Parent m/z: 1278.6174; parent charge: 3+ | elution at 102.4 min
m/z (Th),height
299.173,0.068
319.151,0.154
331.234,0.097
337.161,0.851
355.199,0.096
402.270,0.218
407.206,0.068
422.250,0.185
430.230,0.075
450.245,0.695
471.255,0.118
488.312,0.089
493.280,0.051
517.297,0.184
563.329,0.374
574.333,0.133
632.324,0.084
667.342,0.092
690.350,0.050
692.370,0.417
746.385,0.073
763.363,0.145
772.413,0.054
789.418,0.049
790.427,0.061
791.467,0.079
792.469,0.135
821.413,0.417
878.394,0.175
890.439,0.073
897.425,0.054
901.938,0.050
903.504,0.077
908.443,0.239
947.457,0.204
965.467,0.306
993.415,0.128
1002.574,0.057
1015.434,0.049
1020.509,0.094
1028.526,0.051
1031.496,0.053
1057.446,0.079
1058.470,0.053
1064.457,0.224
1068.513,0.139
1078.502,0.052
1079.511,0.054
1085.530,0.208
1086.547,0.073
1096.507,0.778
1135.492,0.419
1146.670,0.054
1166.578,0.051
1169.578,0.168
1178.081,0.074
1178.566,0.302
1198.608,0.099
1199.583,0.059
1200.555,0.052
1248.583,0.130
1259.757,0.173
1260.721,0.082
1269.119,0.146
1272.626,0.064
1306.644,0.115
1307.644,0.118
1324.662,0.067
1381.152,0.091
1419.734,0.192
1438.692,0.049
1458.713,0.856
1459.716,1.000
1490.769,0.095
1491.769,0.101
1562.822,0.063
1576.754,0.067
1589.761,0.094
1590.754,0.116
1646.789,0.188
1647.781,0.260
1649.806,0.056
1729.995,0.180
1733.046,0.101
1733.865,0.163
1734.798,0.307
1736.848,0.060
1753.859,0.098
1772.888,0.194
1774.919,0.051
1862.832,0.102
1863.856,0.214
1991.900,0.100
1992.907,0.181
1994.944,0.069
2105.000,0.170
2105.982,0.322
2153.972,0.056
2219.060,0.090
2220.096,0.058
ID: EVVPEKYIDNDTVYHMQPSGSFVIGGPQGDAGLTGR [90%]
Elemental formula: C168H257N45O56S
Precursor error: -1.6 ppm
Bonds covered: 13 of 35
Source protein: S-adenosylmethionine synthase (NEMVEDRAFT_v1g233095, A7SEP6)
Protein positions: 222-257
Taxon: Nematostella vectensis
Precursor neutral mass: 3832.830 Da
Order not fixed by the main ion series: E1-V3, P4-K6, Y7-I8, N10-V13, Y14-H15, M16-Q17, P18-F22, G26-Q28, G29-D30, A31-R36
Fragment ions: {"471.255": "b8-NH3^2", "574.333": "y6", "746.385": "y8", "901.938": "b15^2", "1028.526": "y11", "1031.496": "b17^2", "1068.513": "y12-NH3", "1085.530": "y12", "1166.578": "y23^2", "1169.578": "b10-H2O", "1198.608": "y13", "1269.119": "b22^2", "1272.626": "parent-H2O^3", "1381.152": "y27^2", "1438.692": "y28^2", "1576.754": "y30^2", "1647.781": "b14-H2O", "1753.859": "y33^2", "1772.888": "y19"}

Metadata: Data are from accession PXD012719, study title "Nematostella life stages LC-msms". Taxonomy: Nematostella vectensis. The digest was prepared with trypsin. MS/MS on Q Exactive, fragmentation by HCD.